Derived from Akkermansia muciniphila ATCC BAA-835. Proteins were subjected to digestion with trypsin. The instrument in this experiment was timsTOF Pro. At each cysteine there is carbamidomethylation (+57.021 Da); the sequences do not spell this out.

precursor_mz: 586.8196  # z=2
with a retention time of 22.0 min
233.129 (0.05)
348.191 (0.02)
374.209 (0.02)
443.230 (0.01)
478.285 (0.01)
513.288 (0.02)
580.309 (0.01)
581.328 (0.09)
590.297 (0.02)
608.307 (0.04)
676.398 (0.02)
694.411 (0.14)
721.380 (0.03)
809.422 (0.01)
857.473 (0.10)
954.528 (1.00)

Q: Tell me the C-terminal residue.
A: Lysine, symbol K.

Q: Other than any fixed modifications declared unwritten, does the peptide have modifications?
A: None to report.

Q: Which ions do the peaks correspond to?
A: 954.528 -> y(8), 694.411 -> y(6), 857.473 -> y(7), 581.328 -> y(5), 608.307 -> internal-PYLSF, 348.191 -> internal-LSF, 513.288 -> y(9)^2+, 676.398 -> y(6)-H2O, 374.209 -> internal-PYL

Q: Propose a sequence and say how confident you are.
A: FAPYLSFISK
Probability correct: 99%
Other candidates: none close